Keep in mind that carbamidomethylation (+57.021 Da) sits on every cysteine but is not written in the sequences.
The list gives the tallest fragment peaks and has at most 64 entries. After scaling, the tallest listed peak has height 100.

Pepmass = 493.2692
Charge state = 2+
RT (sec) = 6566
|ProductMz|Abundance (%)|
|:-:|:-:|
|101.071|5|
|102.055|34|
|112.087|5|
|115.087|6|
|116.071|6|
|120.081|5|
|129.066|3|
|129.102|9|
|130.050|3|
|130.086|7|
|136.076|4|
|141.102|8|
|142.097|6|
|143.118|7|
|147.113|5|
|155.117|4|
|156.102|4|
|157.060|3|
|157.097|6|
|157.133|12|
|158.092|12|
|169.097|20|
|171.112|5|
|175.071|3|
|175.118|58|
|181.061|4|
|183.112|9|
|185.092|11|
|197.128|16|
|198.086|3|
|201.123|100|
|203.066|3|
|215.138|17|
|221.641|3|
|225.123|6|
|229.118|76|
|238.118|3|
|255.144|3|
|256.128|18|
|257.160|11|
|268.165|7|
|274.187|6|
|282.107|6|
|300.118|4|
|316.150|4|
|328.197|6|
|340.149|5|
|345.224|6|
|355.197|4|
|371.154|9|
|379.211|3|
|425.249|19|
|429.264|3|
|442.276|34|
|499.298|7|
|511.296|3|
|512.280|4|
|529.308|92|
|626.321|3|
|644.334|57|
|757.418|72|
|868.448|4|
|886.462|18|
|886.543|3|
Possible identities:
1. VEIDSPAVR 99%
Mods: none
Chemical formula: C42H72N12O15
Calculated mass: 984.5240 Da
Precursor mass error: -0.2 ppm
Bonds covered: 8 of 8
Protein: UNC-52/Perlecan, putative (Bm8494, A0A4E9FES7)
Measured neutral mass: 984.524 Da
Annotation:
201.123	a2
529.308	y5
229.118	b2
757.418	y7
175.118	y1
644.334	y6
442.276	y4
102.055	imm. E
169.097	int PA
425.249	y4-NH3
256.128	int SPA
886.462	y8
158.092	y1-NH3
257.160	y2-NH3
185.092	int SP
371.154	int DSPA
141.102	int PA-CO
268.165	int PAV
143.118	int AV-CO
282.107	int DSP-H2O
157.097	int SP-CO
328.197	y3-NH3
274.187	y2
345.224	y3
112.087	imm. R-NH3
171.112	int AV
868.448	y8-H2O
512.280	y5-NH3
316.150	int IDS
355.197	int SPAV
300.118	int DSP
221.641	y4 2+
203.066	int DS
511.296	y5-H2O
626.321	y6-H2O
175.071	int DS-CO
379.211	y7 2+
238.118	int SPA-H2O

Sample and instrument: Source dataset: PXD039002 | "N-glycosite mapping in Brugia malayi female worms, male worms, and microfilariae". Species sampled: Brugia malayi. Worm lysis in SDS/DTT, FASP trypsin digestion, optional Fbs1-GYR N-glycopeptide enrichment, PNGase F deglycosylation in 18O water; nanoLC C18 (Aurora 25 cm) 180 min gradient, Q Exactive, top-10 stepped-energy HCD, technical triplicates. Conditions of this sample: material: whole worms; time: adult male; treatment: PNGase F deglycosylation in 18O water; extract: total tryptic peptides (no enrichment). Digestion of the proteins employed trypsin. For these measurements the instrument was Q Exactive.